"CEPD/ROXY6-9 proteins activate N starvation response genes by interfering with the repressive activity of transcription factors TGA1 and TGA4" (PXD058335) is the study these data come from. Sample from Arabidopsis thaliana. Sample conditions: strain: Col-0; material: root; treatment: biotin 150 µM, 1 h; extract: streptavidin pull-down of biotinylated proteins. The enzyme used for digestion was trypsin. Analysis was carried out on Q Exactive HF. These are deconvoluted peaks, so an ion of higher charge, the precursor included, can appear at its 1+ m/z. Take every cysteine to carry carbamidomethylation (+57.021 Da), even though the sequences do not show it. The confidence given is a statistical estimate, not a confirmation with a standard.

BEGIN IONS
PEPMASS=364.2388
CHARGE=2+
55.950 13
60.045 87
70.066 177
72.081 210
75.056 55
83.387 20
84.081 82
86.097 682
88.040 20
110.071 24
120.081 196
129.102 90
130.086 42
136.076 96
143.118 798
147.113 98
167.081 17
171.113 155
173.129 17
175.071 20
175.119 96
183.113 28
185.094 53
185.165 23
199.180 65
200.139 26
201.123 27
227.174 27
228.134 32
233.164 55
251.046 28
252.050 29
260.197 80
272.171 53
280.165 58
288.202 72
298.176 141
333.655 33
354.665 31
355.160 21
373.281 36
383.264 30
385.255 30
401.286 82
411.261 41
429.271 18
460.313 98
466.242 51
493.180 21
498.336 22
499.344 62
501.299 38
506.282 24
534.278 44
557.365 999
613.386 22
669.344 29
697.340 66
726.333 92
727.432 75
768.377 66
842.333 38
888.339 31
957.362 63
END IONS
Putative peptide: (+27.99)-VGLIIGK
Estimated confidence: speculative
Competing matches: GIPSILK, speculative
Observed mass: 726.463 Da
Ion assignments for the leading candidate: imm L/I at 86.097; imm V at 72.081; b3 at 298.176; y1 at 147.113; y1-H2O at 129.102; imm K-NH3 at 84.081; b3-H2O at 280.165; b2 at 185.094; y1-NH3 at 130.086; b4 at 411.261; a4 at 383.264; b2-H2O at 167.081